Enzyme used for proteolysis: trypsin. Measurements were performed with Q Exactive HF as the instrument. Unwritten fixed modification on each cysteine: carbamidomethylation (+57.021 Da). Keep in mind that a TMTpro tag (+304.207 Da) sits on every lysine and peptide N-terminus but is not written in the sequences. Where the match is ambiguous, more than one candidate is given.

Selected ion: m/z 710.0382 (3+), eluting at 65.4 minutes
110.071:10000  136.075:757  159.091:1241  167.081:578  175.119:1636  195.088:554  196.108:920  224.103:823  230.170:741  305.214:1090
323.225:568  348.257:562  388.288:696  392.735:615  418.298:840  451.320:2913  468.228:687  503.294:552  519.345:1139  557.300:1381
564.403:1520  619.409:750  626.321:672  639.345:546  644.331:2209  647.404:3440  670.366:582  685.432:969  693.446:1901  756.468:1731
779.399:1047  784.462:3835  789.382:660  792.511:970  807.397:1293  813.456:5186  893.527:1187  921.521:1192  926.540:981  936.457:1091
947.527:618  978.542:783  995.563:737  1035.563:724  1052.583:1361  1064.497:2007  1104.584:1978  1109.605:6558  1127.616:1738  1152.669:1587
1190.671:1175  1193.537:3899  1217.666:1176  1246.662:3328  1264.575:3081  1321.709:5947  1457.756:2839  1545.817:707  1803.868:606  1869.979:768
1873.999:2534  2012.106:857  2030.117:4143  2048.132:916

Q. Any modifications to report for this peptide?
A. Yes, the following: phosphorylation on S8.

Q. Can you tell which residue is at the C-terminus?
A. R (arginine).

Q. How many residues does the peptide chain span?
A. 16 residues in total.

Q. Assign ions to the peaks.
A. immonium H = 110.071, y1 = 175.119, int. HG = 195.088, whole tag = 305.214, b4²⁺ = 392.735, b1 = 418.298, y4 = 503.294, b2 = 519.345, a3 = 619.409, int. PNVSQL = 639.345, b3 = 647.404, a4 = 756.468, b4 = 784.462, y7 = 813.456, a5 = 893.527, b5 = 921.521, y8 = 926.540, b6 = 978.542, y9-H3PO4 = 995.563, b7 = 1035.563, y10-H3PO4 = 1052.583, b8-H3PO4 = 1104.584, y11-H3PO4 = 1109.605, b9-H3PO4 = 1217.666, y12-H3PO4 = 1246.662

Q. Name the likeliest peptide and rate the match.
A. LTQHHGGS(+79.97)LPNVSQLR
Probability correct: 99%
Also possible: none found

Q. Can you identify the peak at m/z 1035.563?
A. m/z 1035.563 is identified as b7, representing the first 7 residues (LTQHHGG), charge 1+.

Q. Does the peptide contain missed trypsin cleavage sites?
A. Count: 0.

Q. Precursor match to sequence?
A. The m/z should be 710.0376 in theory, so the error is +0.8 ppm.